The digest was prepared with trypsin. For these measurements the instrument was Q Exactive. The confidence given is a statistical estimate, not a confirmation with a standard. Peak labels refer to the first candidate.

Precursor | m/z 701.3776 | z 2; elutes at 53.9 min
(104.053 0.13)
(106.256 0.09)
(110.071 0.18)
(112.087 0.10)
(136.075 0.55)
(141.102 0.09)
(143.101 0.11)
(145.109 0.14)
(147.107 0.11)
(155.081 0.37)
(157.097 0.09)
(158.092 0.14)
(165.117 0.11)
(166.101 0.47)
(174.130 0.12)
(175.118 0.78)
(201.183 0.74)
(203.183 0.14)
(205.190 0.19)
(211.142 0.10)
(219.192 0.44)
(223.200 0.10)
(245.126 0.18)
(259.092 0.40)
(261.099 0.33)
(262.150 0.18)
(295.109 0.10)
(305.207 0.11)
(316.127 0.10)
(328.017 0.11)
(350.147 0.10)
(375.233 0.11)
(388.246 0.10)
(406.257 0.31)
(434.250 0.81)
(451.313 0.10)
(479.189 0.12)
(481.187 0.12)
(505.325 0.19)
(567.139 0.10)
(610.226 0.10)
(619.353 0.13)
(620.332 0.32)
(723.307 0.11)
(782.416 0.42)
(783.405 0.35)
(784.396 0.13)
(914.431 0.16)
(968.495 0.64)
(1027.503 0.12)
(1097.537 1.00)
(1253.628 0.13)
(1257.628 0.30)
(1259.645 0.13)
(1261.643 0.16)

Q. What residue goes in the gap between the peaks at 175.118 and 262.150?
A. Observed 87.032, residue mass 87.032, matched to serine (S).

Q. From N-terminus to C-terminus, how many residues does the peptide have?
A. Peptide length = 8 residues.

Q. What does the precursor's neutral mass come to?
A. That works out to 1400.741 Da: (m/z − 1.00728) × 2.

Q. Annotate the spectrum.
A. 175.118 (y_1), 262.150 (y_2), 375.233 (y_3), 619.353 (y_5), 782.416 (y_6), 968.495 (y_7), 434.250 (b_1), 620.332 (b_2), 783.405 (b_3), 914.431 (b_4), 1027.503 (b_5), 158.092 (y_1-NH3), 245.126 (y_2-NH3), 406.257 (a_1), 295.109 (YM internal), 350.147 (WY internal), 481.187 (WYM internal), 104.053 (Imm-M), 112.087 (Imm-R-NH3), 136.075 (Imm-Y)

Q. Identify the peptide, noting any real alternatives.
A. (+304.21)-EWYMIISR - secure, 99%

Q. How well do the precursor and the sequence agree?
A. The calculated m/z comes out at 701.3787, for an error of -1.6 ppm.